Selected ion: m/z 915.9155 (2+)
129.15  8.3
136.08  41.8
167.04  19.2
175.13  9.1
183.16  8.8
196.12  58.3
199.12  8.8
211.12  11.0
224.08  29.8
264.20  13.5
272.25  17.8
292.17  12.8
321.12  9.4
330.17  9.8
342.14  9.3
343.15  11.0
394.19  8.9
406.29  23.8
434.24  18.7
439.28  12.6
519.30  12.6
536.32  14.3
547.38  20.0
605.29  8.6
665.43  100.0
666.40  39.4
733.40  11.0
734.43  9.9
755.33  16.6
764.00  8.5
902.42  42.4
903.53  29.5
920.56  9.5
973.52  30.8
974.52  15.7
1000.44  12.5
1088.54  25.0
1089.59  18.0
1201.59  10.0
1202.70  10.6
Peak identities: 175.13 (y(1)), 224.08 (b(3)-H3PO4), 272.25 (y(2)), 321.12 (b(4)-H3PO4), 343.15 (y(3)), 434.24 (b(5)-H3PO4), 536.32 (y(10)^2), 547.38 (b(6)-H3PO4), 665.43 (y(6)), 666.40 (y(6) 13C), 733.40 (b(8)-H3PO4), 755.33 (y(14)^2 or y(15)-H3PO4^2), 902.42 (y(9)-H3PO4), 973.52 (y(10)-H3PO4), 974.52 (y(10)-H3PO4 13C), 1000.44 (y(9)), 1088.54 (y(11)-H3PO4), 1089.59 (y(11)-H3PO4 13C), 1201.59 (y(12)-H3PO4)
Interpretation: GS[Phospho]PPLLDAPAS[Phospho]PPQAPR
Estimated confidence: 99%
PTMs: phosphorylation on S2 and phosphorylation on S11 | Calculated mass: 1829.8114 Da | Precursor neutral mass: 1829.816 Da

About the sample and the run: The sample material stems from Mus musculus. What were the spectra measured on? Orbitrap Fusion Lumos. Fragments were measured at unit resolution, so match them within 0.5 m/z.